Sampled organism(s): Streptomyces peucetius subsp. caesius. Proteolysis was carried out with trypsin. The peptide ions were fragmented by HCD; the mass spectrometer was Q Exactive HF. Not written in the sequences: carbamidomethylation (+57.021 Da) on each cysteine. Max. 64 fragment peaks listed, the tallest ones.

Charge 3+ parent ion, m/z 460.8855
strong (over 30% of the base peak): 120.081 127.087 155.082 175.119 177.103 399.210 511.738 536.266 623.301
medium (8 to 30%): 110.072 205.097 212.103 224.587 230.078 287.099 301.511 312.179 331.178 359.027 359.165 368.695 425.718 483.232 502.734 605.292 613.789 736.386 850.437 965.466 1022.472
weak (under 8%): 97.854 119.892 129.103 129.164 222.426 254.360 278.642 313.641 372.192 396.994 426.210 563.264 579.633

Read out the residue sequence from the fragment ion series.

A neutral mass of 1379.635 Da follows from the precursor at m/z 460.8855 with charge 3+.

The y ladder begins at 19.018 (water plus a proton) and is read from the C-terminus:
y1 175.119: +156.101 = R
y2 312.179: +137.060 = H
y3 399.210: +87.031 = S
y4 536.266: +137.056 = H
y5 623.301: +87.035 = S
y6 736.386: +113.085 = L/I
y7 850.437: +114.051 = N
y8 965.466: +115.029 = perhaps D
y9 1022.472: +57.006 = G
Mass difference, last y ion to MH+: 358.17 = a gap, not read here

b series, read from the N-terminus, starting from a proton (1.007):
b2 155.082: +154.075 = a mass that would fit G + P
b3 212.103: +57.021 = G
b4 359.165: +147.062 = F

Sequence with mass gaps: [154.075 Da]GFG[115.029 Da]NLSHSHR. I and L are not distinguished.

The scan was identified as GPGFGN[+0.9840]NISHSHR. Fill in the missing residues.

154.075 Da is GP, whose residues add up to 154.074.
115.029 Da is N[+0.9840], whose residues add up to 115.027.
Calculated mass 1379.633 Da; observed 1379.635 Da.

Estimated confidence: 0.90
Competing matches: GPGFGNN[+0.9840]ISHSHR [0.05]
Peak identities, assuming the first: a2 (127.087) | y5 (623.301) | b2 (155.082) | y1 (175.119) | F immonium (120.081) | y3 (399.210) | y4 (536.266) | int GF-28 (177.103) | y9^2 (511.738) | b3 (212.103) | y6 (736.386) | y7^2 (425.718) | y9 (1022.472) | H immonium (110.072) | int GN[+0.9840]N (287.099) | y9-18^2 (502.734) | y7 (850.437) | y8^2 (483.232) | y11^2 (613.789) | int GF (205.097) | a4 (331.178) | y2 (312.179) | int N[+0.9840]N (230.078) | y5-18 (605.292) | y6^2 (368.695) | y8 (965.466) | b4 (359.165)